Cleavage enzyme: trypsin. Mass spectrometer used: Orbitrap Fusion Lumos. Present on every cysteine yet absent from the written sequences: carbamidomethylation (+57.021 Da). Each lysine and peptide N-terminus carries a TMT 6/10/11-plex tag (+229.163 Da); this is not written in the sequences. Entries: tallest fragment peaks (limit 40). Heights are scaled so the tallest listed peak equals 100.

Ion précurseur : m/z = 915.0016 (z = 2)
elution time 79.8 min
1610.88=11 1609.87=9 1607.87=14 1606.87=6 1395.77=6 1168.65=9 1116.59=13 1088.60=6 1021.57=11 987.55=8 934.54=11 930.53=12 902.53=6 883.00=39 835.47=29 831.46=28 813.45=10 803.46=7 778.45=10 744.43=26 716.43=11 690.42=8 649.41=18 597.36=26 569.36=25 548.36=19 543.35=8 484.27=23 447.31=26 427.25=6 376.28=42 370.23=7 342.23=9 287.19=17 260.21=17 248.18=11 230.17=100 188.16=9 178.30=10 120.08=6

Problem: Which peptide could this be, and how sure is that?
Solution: GM[+15.9949]GGLFSVGETTAK (confident, 99%)

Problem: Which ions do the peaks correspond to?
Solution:
immonium F: 120.08
intact tag: 230.17
b1: 287.19
b2-CH4SO: 370.23
y1: 376.28
b3-CH4SO: 427.25
y2: 447.31
b4-CH4SO: 484.27
y3: 548.36
b5-CH4SO: 597.36
y4: 649.41
b6-CH4SO: 744.43
y5: 778.45
b7-CH4SO: 831.46
y6: 835.47
p-CH4SO(2+): 883.00
b8-CH4SO: 930.53
y7: 934.54
b9-CH4SO: 987.55
y8: 1021.57
b10-CH4SO: 1116.59
y9: 1168.65
y12: 1395.77